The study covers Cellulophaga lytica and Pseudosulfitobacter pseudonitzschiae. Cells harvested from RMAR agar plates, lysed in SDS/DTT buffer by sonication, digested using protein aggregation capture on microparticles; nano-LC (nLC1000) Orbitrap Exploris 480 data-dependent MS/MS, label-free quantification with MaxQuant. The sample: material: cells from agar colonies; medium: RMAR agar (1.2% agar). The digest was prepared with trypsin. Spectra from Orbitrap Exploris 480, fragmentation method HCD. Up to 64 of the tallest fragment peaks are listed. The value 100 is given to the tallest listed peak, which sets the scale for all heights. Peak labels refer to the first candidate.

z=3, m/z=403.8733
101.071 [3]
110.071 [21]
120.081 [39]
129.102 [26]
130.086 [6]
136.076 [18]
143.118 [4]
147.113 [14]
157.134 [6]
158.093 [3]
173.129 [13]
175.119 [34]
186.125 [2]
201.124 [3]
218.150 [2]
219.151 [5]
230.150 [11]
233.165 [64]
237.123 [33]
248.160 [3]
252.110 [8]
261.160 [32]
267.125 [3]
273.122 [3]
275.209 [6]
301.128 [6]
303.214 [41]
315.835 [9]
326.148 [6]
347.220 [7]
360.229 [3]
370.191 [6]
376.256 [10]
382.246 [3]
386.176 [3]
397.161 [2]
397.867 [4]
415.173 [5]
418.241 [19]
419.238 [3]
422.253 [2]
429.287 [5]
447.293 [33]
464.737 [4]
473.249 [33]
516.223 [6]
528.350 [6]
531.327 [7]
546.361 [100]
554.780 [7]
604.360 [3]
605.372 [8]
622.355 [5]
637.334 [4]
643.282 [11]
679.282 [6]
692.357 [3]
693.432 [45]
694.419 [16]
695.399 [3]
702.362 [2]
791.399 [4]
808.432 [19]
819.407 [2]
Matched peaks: 110.07 [Imm-H]; 136.08 [Imm-Y]; 158.09 [y1-17]; 175.12 [y1]; 237.12 [a2]; 303.21 [y2]; 315.84 [y7^3+]; 370.19 [y8^3+]; 397.87 [p-18^3+]; 415.17 [int. YHN]; 418.24 [y3]; 464.74 [y7-17^2+]; 473.25 [y7^2+]; 516.22 [b4]; 531.33 [y4]; 554.78 [y8^2+]; 679.28 [b5]; 791.40 [y6-17]; 808.43 [y6]
Possible sequences: {"TYHNYLDKR": "99%"}
Formula: C54H80N16O16
Calculated mass: 1208.5938 Da
Bonds covered: 8 of 8
Protein match: Phenylalanine--tRNA ligase beta subunit (pheT, F0R9Z1)
Residues: 592-600
Species: Cellulophaga lytica